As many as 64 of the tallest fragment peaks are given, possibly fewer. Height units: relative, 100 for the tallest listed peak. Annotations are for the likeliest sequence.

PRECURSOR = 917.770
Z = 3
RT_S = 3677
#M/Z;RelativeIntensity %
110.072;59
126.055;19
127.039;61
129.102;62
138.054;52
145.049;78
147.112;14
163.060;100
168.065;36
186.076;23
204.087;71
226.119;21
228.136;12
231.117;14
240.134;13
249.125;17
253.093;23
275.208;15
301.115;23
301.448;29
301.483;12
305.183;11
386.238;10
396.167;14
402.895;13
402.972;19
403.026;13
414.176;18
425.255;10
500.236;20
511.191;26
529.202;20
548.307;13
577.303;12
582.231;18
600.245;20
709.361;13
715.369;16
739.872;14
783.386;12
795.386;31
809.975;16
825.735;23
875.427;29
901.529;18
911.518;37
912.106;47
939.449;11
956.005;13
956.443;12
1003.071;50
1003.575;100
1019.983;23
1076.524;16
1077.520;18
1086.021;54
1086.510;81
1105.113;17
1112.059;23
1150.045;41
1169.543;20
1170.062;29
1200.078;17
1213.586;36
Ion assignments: 147.112 is y1; 275.208 is y2; 783.386 is y6; 1213.586 is y10; 739.872 is y12^2+; 1019.983 is y17^2+; 1076.524 is y18^2+; 1112.059 is y19^2+; 1169.543 is y20^2+; 414.176 is b3; 529.202 is b4; 600.245 is b5; 129.102 is y1-H2O; 386.238 is y3-H2O; 396.167 is b3-H2O; 511.191 is b4-H2O; 582.231 is b5-H2O; 249.125 is a2; 912.106 is parent-NH3^3+; 110.072 is imm(H)
Suggested sequence: EFHDAIEC[+57.0215]TGIHKSEITYTDEKK
Conf.: 0.90
Bonds covered: 9 of 22
Neutral mass: 2750.288 Da
Order not shown by the fragments: E1-H3, E7-I11, H12-K13, S14-T17, Y18-E21

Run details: The analysed material came from Sus scrofa domesticus. The proteins were cleaved with trypsin. Fragmentation by HCD; spectra measured on Q Exactive HF.